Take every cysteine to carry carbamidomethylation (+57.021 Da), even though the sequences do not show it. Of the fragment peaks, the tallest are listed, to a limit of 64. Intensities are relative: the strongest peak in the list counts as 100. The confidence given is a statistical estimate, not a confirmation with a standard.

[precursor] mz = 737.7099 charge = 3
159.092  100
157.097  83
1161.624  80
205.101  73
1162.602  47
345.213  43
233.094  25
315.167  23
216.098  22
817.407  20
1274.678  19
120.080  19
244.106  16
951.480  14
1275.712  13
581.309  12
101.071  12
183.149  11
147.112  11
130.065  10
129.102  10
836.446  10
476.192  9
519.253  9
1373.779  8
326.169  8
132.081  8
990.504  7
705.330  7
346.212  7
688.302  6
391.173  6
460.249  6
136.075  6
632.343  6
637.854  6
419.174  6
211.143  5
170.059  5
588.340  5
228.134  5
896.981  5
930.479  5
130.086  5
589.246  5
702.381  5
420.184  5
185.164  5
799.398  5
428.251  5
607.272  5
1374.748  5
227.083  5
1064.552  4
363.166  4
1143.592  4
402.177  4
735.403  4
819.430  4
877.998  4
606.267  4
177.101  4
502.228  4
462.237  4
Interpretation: TMWGFSQVLPIDTFKDPTK (high, 99%)
Monoisotopic mass: 2210.1082 Da | Precursor error: -0.1 ppm | Explained intensity: 68% | Bond coverage: 14 of 18 | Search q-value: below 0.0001 | From protein: MATH domain-containing protein (At3g20370, A0A384KW99) | Protein positions: 185-203 | Stretches of unproven order: T1-M2, F5-Q7, P17-T18
Annotated peaks: 147.112 (y1); 345.213 (y3); 460.249 (y4); 588.340 (y5); 735.403 (y6); 836.446 (y7); 951.480 (y8); 1064.552 (y9); 1161.624 (y10); 581.309 (y10++); 1274.678 (y11); 637.854 (y11++); 1373.779 (y12); 896.981 (y16++); 233.094 (b2); 419.174 (b3); 476.192 (b4); 129.102 (y1-H2O); 130.086 (y1-NH3); 819.430 (y7-NH3); 1143.592 (y10-H2O); 205.101 (a2); 391.173 (a3); 183.149 (int LP-CO); 211.143 (int LP); 216.098 (int SQ); 228.134 (int QV); 244.106 (int WG); 315.167 (int SQV); 326.169 (int PID); 363.166 (int FSQ); 420.184 (int GFSQ); 428.251 (int SQVL); 462.237 (int FSQV); 702.381 (int PIDTFK); 101.071 (immonium Q); 120.080 (immonium F); 159.092 (immonium W)

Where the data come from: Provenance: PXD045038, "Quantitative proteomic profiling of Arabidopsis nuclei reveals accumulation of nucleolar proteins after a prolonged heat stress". The sample is from Arabidopsis thaliana. Recorded for this sample: strain: Col-0; material: seedling nuclei; time: 15-day-old seedlings; medium: MS medium with 1% sucrose; extract: nuclear protein extract. For digestion, trypsin was used. Which instrument? Q Exactive Plus.